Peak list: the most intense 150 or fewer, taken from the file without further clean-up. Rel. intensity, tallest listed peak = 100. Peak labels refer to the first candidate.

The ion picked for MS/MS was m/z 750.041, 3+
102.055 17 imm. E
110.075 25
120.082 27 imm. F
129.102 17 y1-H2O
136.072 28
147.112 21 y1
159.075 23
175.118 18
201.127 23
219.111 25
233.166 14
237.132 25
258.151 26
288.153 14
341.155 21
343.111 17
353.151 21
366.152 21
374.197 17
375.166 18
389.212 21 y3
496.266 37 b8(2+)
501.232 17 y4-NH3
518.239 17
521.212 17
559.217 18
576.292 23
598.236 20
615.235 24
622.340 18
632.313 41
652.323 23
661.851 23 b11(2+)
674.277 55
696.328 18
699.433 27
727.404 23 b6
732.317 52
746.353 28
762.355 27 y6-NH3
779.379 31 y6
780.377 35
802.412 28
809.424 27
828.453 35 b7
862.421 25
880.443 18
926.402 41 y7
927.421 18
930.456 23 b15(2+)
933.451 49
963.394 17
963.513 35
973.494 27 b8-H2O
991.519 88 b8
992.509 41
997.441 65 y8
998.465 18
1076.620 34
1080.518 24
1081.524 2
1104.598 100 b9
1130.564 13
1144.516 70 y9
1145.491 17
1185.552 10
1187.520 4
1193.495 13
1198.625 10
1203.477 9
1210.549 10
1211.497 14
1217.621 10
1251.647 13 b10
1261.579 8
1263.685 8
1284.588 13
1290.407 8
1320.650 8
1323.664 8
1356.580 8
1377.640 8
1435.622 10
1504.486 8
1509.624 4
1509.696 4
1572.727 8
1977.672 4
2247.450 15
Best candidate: KREALETYIFAM[Oxidation]FNENQK 99%
Mods: oxidation on M12; Chemical formula: C100H154N26O31S; Theoretical neutral mass: 2247.0994 Da; Share of listed intensity explained: 35%; Bond coverage: 9 of 17; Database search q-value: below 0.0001

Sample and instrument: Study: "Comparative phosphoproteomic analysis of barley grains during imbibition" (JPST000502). Experimental condition: organism: Hordeum vulgare; strain: Golden Promise; material: embryo; extract: phosphopeptide enrichment (HAMMOC, titania). Proteins were digested with trypsin. MS/MS acquired on TripleTOF 5600.